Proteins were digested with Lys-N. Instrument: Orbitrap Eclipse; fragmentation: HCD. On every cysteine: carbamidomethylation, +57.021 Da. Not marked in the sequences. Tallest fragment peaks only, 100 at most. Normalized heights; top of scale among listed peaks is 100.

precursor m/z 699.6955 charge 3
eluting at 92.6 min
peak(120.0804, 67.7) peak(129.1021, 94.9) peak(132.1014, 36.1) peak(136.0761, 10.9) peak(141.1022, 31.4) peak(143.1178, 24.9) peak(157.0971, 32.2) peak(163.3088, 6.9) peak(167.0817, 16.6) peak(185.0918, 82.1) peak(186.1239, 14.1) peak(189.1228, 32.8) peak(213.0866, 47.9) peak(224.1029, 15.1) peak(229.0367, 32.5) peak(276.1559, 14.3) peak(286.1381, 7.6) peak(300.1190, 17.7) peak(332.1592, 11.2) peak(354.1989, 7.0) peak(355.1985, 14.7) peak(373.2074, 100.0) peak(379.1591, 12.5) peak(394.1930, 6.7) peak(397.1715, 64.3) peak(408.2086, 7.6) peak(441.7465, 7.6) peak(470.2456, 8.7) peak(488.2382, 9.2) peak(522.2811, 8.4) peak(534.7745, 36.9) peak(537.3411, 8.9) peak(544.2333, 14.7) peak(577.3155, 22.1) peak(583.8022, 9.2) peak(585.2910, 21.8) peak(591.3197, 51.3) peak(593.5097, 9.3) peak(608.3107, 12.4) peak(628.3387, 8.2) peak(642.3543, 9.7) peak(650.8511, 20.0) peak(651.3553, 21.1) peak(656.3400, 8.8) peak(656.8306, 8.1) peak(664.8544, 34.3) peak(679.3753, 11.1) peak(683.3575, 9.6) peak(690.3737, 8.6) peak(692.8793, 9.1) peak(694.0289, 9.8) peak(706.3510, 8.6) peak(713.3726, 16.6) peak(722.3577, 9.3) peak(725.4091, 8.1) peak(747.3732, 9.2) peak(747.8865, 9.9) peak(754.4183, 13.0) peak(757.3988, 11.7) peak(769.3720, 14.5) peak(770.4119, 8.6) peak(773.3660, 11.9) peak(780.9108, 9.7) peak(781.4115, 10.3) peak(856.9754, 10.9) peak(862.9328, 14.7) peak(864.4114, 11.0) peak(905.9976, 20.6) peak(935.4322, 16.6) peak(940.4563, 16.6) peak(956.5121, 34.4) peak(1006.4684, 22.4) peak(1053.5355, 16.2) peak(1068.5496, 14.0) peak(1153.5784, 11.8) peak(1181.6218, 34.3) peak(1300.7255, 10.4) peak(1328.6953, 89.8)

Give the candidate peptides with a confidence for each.
  KFLLDHQGELFPSPDPSGL [99%]

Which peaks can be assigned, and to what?
373.21 is y4, 1328.70 is b11, 185.09 is int. PS, 120.08 is Imm-F, 397.17 is int. PSPD, 591.32 is b10^2+, 213.09 is int. PD, 534.77 is b9^2+, 132.10 is y1, 664.85 is b11^2+, 1181.62 is b10, 189.12 is y2, 157.10 is int. PS-28, 585.29 is y6, 300.12 is int. SPD, 167.08 is int. PS-18, 713.37 is b12^2+, 862.93 is b15^2+, 355.20 is y4-18, 769.37 is y8, 276.16 is y3, 186.12 is b3-18^2+, 1068.55 is b9, 754.42 is b6, 332.16 is int. FPS, 747.89 is b13-18^2+, 694.03 is parent-17^3+, 488.24 is y5, 656.34 is b11-17^2+, 441.75 is b7^2+

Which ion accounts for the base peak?
m/z 373.2074 = y4; the last 4 residues (PSGL), charge 1+.

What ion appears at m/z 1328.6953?
m/z 1328.6953 is identified as b11, representing the first 11 residues (KFLLDHQGELF), charge 1+.

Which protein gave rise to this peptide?
Rho GTPase-activating protein 1 (ARHGAP1, Q07960), residues 421 to 439.